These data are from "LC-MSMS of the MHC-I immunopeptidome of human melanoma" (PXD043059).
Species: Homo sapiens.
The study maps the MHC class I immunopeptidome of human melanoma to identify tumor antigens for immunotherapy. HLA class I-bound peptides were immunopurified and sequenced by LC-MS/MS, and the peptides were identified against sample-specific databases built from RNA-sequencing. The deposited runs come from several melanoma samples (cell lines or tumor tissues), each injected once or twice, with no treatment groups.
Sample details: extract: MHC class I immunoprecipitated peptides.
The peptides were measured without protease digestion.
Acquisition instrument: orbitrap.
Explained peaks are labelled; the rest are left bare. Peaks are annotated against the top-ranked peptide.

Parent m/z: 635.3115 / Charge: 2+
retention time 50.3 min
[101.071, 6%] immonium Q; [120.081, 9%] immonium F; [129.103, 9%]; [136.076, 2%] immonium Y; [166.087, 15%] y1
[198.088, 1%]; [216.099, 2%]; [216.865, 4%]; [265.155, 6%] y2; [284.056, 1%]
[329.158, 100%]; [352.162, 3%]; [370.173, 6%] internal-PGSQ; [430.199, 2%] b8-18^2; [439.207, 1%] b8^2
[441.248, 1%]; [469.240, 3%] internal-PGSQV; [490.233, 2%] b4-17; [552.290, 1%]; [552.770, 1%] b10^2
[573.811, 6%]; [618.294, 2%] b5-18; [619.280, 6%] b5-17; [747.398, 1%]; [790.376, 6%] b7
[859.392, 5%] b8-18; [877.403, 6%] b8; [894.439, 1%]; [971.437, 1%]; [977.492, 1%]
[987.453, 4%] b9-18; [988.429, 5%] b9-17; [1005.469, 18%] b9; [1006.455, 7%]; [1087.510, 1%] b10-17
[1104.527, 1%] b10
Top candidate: KTYNEPGSQVF
P(correct): 90%
Formula: C57H84N14O19; Monoisotopic mass: 1268.6037 Da; Bond coverage: 4 of 10; From protein: Protein polybromo-1 (PBRM1, Q86U86); Taxon: Homo sapiens; Measured neutral mass: 1268.608 Da